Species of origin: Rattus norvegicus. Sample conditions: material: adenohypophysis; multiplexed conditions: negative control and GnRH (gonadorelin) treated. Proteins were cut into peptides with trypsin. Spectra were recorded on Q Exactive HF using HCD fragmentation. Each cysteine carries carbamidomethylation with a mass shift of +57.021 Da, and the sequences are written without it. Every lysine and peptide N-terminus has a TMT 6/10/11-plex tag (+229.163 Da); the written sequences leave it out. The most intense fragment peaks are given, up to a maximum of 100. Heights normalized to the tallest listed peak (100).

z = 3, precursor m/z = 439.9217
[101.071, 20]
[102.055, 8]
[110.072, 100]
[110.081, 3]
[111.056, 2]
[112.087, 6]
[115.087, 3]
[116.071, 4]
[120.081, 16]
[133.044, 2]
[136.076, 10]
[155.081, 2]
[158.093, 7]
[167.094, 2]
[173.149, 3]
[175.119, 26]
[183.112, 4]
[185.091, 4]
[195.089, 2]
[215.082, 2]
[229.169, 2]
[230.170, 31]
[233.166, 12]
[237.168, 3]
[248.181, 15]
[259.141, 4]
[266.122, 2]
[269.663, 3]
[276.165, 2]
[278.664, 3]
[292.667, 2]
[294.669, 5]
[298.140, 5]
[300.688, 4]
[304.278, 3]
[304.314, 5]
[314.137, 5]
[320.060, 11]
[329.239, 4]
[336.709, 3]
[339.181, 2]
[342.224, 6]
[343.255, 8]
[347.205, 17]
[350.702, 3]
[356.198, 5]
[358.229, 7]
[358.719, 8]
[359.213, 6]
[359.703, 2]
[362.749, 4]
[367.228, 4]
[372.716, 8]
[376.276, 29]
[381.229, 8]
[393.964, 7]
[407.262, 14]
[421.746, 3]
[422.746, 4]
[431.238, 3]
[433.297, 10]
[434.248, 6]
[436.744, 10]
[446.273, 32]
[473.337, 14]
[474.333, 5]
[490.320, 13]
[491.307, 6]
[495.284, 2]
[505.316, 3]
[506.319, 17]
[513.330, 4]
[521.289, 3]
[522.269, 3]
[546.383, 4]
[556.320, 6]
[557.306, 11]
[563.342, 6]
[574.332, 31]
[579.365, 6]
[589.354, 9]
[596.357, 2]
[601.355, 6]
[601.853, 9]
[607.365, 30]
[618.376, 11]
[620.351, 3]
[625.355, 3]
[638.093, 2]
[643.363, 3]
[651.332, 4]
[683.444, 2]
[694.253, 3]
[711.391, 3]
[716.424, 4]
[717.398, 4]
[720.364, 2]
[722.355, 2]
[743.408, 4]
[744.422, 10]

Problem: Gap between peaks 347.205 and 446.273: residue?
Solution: For a gap of 99.068, the match is valine (V), with residue mass 99.068.

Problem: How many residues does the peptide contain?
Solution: It contains 9 residues.

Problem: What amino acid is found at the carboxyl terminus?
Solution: Arginine, R.

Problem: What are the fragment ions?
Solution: 175.12 = y1+ +R, 276.17 = y2+ +T, 347.21 = y3+ +A, 446.27 = y4+ +V, 574.33 = y5+ +Q, 711.39 = y6+ +H, 356.20 = y6++, 343.26 = b1+ +L, 506.32 = b2+ +Y, 607.37 = b3+ +T, 744.42 = b4+ +H, 372.72 = b4++, 436.74 = b5++ +Q, 158.09 = y1-NH3+, 259.14 = y2-NH3+, 556.32 = y5-H2O+, 557.31 = y5-NH3+, 278.66 = y5-H2O++, 589.35 = b3-H2O+, 579.37 = a3+, 434.25 = precursor-NH3+++, 101.07 = immonium Q, 110.07 = immonium H, 112.09 = immonium R-NH3, 136.08 = immonium Y, 230.17 = whole tag

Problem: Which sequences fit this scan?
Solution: {"LYTHQVATR": "almost certain"}

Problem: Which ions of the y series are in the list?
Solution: y1, y2, y3, y4, y5 and y6.

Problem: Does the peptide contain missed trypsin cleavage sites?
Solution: No missed cleavages.

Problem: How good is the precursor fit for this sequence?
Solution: The computed m/z is 439.9207; the error is therefore +2.2 ppm.

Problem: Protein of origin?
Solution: Cyclin-dependent kinase 20 (Cdk20, Q4KM34), residues 159 to 167.